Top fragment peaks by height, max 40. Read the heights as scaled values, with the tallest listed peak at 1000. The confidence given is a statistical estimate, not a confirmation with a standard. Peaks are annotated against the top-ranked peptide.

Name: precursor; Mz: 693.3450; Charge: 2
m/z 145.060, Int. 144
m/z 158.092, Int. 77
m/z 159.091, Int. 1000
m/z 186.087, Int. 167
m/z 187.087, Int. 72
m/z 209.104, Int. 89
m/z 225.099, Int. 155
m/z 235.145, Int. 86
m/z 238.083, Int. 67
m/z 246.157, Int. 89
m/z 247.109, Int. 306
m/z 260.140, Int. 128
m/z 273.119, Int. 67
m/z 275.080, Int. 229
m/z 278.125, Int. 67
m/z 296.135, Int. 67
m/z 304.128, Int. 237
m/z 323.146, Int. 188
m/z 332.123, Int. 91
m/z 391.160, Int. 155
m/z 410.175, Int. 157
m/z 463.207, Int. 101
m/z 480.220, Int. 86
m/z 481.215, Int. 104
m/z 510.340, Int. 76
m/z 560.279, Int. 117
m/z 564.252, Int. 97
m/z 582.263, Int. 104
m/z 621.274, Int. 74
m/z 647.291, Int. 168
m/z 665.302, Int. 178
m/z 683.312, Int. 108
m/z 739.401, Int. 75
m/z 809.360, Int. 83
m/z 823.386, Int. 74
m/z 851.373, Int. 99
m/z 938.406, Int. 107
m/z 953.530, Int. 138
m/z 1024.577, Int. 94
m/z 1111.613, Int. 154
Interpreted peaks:
y4 510.340
y6 +ND 739.401
y8 +TI 953.530
y9 +A 1024.577
y10 +S 1111.613
b2 +NC[Carbamidomethyl] 275.080
b6 647.291
Peptide candidates:
* NC[Carbamidomethyl]SATINDHLIK, 0.90
PTMs: carbamidomethylation on C2
Formula: C57H96N18O20S
Bonds covered: 5 of 11
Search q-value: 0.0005
Measured neutral mass: 1384.675 Da

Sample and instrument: Experimental condition: organism: Plasmodium falciparum. For digestion, trypsin was used. The fragments were produced by HCD.